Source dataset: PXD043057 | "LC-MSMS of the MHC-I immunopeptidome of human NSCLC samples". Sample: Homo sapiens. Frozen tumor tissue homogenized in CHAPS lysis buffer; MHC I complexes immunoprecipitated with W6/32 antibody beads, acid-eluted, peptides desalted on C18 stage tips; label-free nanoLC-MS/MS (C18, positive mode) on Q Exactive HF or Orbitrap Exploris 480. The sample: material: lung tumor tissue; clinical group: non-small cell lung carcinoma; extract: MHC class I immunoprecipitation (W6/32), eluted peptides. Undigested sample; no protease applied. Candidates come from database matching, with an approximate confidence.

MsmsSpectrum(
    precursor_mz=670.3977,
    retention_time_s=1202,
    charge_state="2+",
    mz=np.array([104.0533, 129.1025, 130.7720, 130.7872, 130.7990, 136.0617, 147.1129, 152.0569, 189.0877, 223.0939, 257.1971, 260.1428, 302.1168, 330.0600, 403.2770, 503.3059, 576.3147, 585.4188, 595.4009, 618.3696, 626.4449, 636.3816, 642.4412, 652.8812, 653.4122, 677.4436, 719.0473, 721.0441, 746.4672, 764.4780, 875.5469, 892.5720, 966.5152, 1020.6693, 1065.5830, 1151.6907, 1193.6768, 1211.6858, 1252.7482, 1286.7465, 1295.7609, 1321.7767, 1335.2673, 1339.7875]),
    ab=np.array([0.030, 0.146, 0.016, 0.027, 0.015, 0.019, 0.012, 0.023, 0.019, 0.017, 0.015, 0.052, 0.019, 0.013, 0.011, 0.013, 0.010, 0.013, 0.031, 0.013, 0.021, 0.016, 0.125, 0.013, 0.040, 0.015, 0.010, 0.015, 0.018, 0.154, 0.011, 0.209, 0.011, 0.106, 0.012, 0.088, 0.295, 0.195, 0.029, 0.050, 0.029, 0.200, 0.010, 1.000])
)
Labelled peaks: y1 147.1129, y5 677.4436, y6 764.4780, y7 892.5720, y8 1020.6693, y9 1151.6907, y10 1252.7482, b2 189.0877, b5 576.3147, b8 966.5152, b9 1065.5830, b10 1193.6768, y1-H2O 129.1025, y2-H2O 257.1971, y6-H2O 746.4672, y7-NH3 875.5469, y10-NH3++ 618.3696, b3-H2O 302.1168, prec 1339.7875, M immonium 104.0533
Peptide matches:
1. STMKKSFRVKK [0.99]
Modified residues: none | Chemical formula: C59H106N18O15S | Precursor error: +0.2 ppm | Intensity explained: 69% | Cleavages seen: 9 of 10 | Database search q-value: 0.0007 | Residues whose order the peaks leave open: F7-R8